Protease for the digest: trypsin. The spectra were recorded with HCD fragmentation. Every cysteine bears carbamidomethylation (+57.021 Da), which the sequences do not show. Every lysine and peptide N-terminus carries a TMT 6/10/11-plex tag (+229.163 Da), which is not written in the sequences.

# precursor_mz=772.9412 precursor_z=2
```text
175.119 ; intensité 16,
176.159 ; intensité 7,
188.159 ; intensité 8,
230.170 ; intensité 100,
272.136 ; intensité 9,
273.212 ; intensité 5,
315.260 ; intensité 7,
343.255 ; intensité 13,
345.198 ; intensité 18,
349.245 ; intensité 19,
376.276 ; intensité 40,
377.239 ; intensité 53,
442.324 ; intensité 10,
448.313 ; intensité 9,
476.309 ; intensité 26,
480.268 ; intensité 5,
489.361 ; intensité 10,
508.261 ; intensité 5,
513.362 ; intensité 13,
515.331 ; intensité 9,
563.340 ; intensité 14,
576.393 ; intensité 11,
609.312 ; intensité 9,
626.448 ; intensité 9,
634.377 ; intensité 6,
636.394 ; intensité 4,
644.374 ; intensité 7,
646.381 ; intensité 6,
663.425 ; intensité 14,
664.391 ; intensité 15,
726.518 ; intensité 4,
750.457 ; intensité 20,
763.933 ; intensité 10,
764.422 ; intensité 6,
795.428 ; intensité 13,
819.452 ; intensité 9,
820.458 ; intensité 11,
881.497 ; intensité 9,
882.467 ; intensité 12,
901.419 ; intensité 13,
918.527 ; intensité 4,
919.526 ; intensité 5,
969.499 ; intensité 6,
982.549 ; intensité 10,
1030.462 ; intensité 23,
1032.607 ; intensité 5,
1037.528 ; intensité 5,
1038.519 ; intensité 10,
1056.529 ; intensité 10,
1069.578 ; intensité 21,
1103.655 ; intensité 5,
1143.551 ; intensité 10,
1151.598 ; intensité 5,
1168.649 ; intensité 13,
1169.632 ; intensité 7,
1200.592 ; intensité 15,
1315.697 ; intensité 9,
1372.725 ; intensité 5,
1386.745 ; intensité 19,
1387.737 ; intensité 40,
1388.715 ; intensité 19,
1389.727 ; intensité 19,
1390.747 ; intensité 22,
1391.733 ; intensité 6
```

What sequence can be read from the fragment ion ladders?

The precursor ion at m/z 772.9412 carries charge 2+, so its neutral mass is 1543.868 Da.

y-ion series, C-terminus onward, starting at 19.018 (water plus a proton):
y1 376.276: +357.258 = K(+229.16)
y2 489.361: +113.085 = L/I
y3 576.393: +87.032 = S
y4 663.425: +87.032 = S
y5 750.457: +87.032 = S
y6 881.497: +131.040 = M
y7 982.549: +101.052 = T
y8 1069.578: +87.029 = S
y9 1168.649: +99.071 = V
MH+ exceeds the last y ion by 376.23, corresponding to F with the terminal +229.16

Here is the b series, read from the N-terminus and starting from a proton (1.007):
b1 377.239: +376.232 = F with the terminal +229.16
b2 476.309: +99.070 = V
b3 563.340: +87.031 = S
b4 664.391: +101.051 = T
b5 795.428: +131.037 = M
b6 882.467: +87.039 = S
b7 969.499: +87.032 = S
b8 1056.529: +87.030 = S
Beyond the last b ion, up to the whole peptide (MH+, less water): 470.34 = a gap (could be K(+229.16) + L/I, in either order)

FVSTMSSSIK matches; calculated mass 1543.869 Da. Telling L from I takes more than these masses.

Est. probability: 0.99
Assignments:
  376.276 y1 +K
  489.361 y2 +I
  576.393 y3 +S
  663.425 y4 +S
  750.457 y5 +S
  881.497 y6 +M
  982.549 y7 +T
  1069.578 y8 +S
  1168.649 y9 +V
  377.239 b1 +F
  476.309 b2 +V
  563.340 b3 +S
  664.391 b4 +T
  795.428 b5 +M
  882.467 b6 +S
  969.499 b7 +S
  1056.529 b8 +S
  646.381 b4-H2O
  1038.519 b8-H2O
  1151.598 b9-H2O
  349.245 a1
  448.313 a2
  636.394 a4
  763.933 p-H2O 2+
  230.170 cleaved tag